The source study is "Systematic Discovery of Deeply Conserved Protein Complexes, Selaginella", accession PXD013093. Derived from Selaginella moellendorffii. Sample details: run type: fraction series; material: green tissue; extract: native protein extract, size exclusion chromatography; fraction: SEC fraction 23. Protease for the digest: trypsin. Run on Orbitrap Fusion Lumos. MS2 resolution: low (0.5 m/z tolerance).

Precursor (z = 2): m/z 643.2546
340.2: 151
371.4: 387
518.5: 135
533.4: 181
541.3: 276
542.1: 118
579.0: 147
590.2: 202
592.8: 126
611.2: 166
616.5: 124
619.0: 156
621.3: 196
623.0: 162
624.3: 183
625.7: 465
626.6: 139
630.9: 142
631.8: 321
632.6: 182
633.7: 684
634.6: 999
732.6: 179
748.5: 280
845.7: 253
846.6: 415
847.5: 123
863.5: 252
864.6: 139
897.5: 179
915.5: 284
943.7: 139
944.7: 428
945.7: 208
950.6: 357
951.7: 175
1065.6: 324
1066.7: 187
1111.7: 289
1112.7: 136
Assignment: GYDSDDDM(+15.99)PVR, probability 99%
PTMs: oxidation on M8; Elemental formula: C51H76N14O23S; Precursor mass error: +1.4 ppm; From protein: Tetraspanin family protein (SELMODRAFT_172827, D8RMW5); Location: 198-208; Species: Selaginella moellendorffii; Precursor neutral mass: 1284.495 Da
Interpreted peaks: 371.4 -> y3, 518.5 -> y4, 533.4 -> y9++, 616.5 -> y5-NH3, 634.6 -> prec-H2O++, 748.5 -> y6, 863.5 -> y7, 864.6 -> y7 isotope, 897.5 -> b8-H2O, 915.5 -> b8, 950.6 -> y8, 951.7 -> y8 isotope, 1065.6 -> y9, 1066.7 -> y9 isotope, 1111.7 -> b10, 1112.7 -> b10 isotope